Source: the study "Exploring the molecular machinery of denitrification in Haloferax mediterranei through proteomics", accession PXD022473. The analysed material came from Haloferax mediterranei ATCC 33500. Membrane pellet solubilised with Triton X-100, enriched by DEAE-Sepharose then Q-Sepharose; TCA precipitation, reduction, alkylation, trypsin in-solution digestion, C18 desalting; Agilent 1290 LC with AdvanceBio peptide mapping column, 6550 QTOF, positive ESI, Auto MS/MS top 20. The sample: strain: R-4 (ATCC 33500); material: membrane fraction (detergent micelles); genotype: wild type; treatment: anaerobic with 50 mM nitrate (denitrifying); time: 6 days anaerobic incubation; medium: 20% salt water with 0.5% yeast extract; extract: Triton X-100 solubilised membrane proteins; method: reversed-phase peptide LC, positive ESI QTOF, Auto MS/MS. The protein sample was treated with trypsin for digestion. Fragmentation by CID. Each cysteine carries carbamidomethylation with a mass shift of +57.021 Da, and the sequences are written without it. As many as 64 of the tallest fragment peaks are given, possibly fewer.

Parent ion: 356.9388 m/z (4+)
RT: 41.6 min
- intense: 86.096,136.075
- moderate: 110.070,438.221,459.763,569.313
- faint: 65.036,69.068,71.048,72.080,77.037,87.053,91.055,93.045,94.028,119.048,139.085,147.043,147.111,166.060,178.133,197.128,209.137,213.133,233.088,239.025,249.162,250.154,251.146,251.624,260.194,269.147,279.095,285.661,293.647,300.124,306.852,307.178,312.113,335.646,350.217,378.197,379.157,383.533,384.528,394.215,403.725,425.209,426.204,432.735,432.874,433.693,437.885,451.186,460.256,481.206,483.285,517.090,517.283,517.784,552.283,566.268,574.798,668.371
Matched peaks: 213.13 (y3(2+)) | 569.31 (y5) | 668.37 (y6) | 459.76 (y8(2+)) | 306.85 (y8(3+)) | 517.28 (y9(2+)) | 574.80 (y10(2+)) | 383.53 (y10(3+)) | 437.89 (y11(3+)) | 552.28 (y5-NH3) | 394.22 (y7-H2O(2+)) | 249.16 (a2) | 279.10 (internal-YD) | 350.22 (internal-IHV) | 72.08 (immonium V) | 86.10 (immonium L/I) | 110.07 (immonium H) | 136.08 (immonium Y)
Rank 1: IYDDIHVSGHLR
How sure: 0.99
Mods: none | Molecular formula: C63H97N19O19 | Theoretical neutral mass: 1423.7208 Da | Explained intensity: 60% | Cleavages seen: 7 of 11 | Taxon: Haloferax mediterranei | Observed mass: 1423.726 Da | Order not shown by the fragments: I5-H6, S8-G9, H10-R12